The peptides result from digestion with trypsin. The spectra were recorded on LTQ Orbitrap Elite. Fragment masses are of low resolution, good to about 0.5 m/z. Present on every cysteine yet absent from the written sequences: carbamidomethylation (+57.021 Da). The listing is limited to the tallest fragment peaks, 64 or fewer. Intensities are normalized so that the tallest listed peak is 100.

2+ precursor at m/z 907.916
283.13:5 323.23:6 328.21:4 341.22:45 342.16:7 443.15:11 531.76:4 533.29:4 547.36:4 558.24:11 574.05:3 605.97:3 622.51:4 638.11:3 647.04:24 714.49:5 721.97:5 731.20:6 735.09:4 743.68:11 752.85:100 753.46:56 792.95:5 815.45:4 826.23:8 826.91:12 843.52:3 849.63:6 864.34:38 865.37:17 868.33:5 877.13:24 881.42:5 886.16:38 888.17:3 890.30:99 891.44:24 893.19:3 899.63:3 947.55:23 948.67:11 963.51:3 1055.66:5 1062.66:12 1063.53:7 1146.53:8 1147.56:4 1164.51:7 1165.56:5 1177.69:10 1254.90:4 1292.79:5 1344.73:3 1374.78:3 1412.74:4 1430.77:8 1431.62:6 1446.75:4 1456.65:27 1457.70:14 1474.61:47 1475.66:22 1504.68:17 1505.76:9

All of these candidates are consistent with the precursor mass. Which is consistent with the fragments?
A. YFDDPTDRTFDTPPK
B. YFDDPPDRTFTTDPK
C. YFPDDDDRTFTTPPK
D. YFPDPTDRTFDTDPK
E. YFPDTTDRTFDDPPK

YFPDDDDRTFTTPPK, candidate C.

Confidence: 0.99
Ions assigned: 341.22 -> y(3); 947.55 -> y(8); 1062.66 -> y(9); 531.76 -> y(9) 2+; 1177.69 -> y(10); 1292.79 -> y(11); 647.04 -> y(11) 2+; 1504.68 -> y(13); 752.85 -> y(13) 2+; 753.46 -> b(6); 868.33 -> b(7); 1474.61 -> b(12); 323.23 -> y(3)-H2O; 1456.65 -> b(12)-H2O; 283.13 -> a(2); 948.67 -> y(8) M+1; 1063.53 -> y(9) M+1; 1457.70 -> b(12)-H2O M+1; 1475.66 -> b(12) M+1; 1505.76 -> y(13) M+1